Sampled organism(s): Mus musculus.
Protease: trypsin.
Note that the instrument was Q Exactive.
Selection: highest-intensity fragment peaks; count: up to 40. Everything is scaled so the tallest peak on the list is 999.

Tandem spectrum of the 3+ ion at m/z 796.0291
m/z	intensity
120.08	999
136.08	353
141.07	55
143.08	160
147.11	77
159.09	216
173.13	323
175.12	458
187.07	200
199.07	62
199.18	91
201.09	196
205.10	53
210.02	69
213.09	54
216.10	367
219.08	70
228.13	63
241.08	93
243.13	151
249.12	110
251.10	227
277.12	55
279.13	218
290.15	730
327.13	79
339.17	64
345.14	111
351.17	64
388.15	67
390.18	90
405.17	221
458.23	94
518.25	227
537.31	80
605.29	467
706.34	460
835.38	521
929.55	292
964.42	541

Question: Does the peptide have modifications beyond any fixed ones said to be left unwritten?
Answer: No, none to report.

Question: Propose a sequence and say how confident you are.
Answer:
1. NTEINFQLGEEFEETSIDDR (0.99)

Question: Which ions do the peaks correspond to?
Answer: 120.08 [Imm-F], 175.12 [y1], 187.07 [int(GE)], 199.07 [b2-NH3], 216.10 [b2], 228.13 [int(IN)], 249.12 [int(EF-CO)], 277.12 [int(EF)], 290.15 [y2], 327.13 [b3-H2O], 345.14 [b3], 388.15 [y3-NH3], 390.18 [int(NFQ)], 405.17 [y3], 458.23 [b4], 518.25 [y4], 605.29 [y5], 706.34 [y6], 835.38 [y7], 964.42 [y8]

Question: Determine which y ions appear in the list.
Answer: y1, y2, y3, y4, y5, y6, y7 and y8.

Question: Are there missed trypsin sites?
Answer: Count: 0.